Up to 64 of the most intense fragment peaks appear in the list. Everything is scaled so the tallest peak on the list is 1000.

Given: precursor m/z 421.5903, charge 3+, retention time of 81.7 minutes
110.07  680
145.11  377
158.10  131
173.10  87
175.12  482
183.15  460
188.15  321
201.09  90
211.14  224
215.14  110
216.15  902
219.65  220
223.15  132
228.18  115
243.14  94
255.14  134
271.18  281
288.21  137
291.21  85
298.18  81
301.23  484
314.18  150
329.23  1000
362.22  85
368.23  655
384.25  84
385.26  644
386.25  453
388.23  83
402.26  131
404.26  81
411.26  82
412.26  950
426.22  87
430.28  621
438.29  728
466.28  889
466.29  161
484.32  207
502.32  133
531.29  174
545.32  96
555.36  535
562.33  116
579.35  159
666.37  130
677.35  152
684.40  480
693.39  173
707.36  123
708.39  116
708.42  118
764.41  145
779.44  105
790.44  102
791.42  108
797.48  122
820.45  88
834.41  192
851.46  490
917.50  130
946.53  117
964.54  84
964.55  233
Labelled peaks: imm(H) 110.07, whole tag 145.11, y(1)-NH3 158.10, y(1) 175.12, int PL-CO 183.15, a(1) 188.15, int PL 211.14, b(1) 216.15, y(2)-NH3 271.18, b(2) 329.23, y(3)-NH3 368.23, y(3) 385.26, a(3) 438.29, b(3) 466.29, y(4) 484.32, y(5) 555.36, y(6) 684.40, b(5) 708.42, b(6) 779.44, y(7) 797.48, y(8)-NH3 917.50
Top candidate: (+144.10)-ALHLEAVPLR, near certain
Modifications: an iTRAQ 4-plex tag on the N-terminus; Calculated monoisotopic mass: 1261.7628 Da; Matched intensity: 51%; Bond coverage: 8 of 9; From protein: GTPase Der (der, B5EJF7); Location: 420-429; Order taken from the database: P8-L9

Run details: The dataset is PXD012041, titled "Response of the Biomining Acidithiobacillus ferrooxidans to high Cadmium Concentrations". Source species: Acidithiobacillus ferrooxidans ATCC 53993. Digestion: trypsin. For these measurements the instrument was TripleTOF 5600.